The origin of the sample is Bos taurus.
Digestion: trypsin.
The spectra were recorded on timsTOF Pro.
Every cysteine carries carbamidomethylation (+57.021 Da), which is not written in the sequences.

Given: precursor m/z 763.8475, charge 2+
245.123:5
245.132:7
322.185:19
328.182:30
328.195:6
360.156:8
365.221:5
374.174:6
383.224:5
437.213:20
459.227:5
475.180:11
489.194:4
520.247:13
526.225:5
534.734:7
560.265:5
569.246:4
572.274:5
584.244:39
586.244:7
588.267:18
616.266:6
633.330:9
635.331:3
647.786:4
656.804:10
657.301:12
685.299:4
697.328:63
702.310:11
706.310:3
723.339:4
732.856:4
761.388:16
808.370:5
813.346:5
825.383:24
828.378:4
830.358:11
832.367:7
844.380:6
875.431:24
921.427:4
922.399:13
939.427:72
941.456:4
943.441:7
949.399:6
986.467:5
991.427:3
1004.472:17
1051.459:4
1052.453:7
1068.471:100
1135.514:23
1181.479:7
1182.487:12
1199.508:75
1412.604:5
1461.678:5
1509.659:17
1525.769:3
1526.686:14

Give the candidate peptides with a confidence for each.
VDIMENQIM[Oxidation]DFR (99%)

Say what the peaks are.
245.132 [internal IM]; 322.185 [y2+]; 328.182 [b3+]; 360.156 [internal DIM]; 374.174 [internal IME]; 437.213 [y3+]; 459.227 [b4+]; 489.194 [internal DIME]; 520.247 [y4-CH4SO+]; 526.225 [y8-NH3++]; 534.734 [y8++]; 584.244 [y4+]; 588.267 [b5+]; 633.330 [y5-CH4SO+]; 647.786 [y10-H2O++]; 656.804 [y10++]; 657.301 [y10++ isotope]; 697.328 [y5+]; 702.310 [b6+]; 761.388 [y6-CH4SO+]; 808.370 [y6-NH3+]; 813.346 [b7-NH3+]; 825.383 [y6+]; 830.358 [b7+]; 875.431 [y7-CH4SO+]; 921.427 [y7-H2O+]; 922.399 [y7-NH3+]; 939.427 [y7+]; 943.441 [b8+]; 1004.472 [y8-CH4SO+]; 1051.459 [y8-NH3+]; 1068.471 [y8+]; 1135.514 [y9-CH4SO+]; 1181.479 [y9-H2O+]; 1182.487 [y9-NH3+]; 1199.508 [y9+]; 1526.686 [precursor+]

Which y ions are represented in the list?
y2, y3, y4, y5, y6, y7, y8, y9 and y10.

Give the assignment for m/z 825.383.
The signal at m/z 825.383 corresponds to y6+, namely the last 6 residues (QIMDFR), charge 1+.

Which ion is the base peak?
For m/z 1068.471, the assignment is y8+: the last 8 residues (ENQIMDFR), charge 1+.

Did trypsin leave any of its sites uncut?
There are none.